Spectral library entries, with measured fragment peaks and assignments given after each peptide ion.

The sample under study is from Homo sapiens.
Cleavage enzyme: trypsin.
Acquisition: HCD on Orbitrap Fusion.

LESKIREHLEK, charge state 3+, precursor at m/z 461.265
110.071	25	imm(H)
113.421	5	?
115.750	7	?
118.391	6	?
120.316	6	?
129.102	71	y1-H2O
130.086	26	y1-NH3
142.939	6	?
143.118	8	?
147.112	32	y1
157.133	14	?
175.119	10	?
175.484	8	?
185.130	8	?
187.144	19	?
215.139	58	a2
240.135	13	?
243.135	15	b2
258.145	25	y2-H2O
276.156	17	y2
330.727	9	?
357.368	9	?
359.029	35	?
389.240	11	y3
395.693	9	?
417.735	10	?
418.764	13	?
429.089	20	?
449.255	12	?
483.284	16	?
497.276	20	b8 2+
561.326	11	y9-H2O 2+
561.809	20	?
570.331	100	y9 2+
625.845	23	y10-H2O 2+
634.852	71	y10 2+
663.371	22	?
695.303	10	?
812.451	12	?
893.213	11	?
993.552	19	b8
1169.263	10	?
Confidence: 98%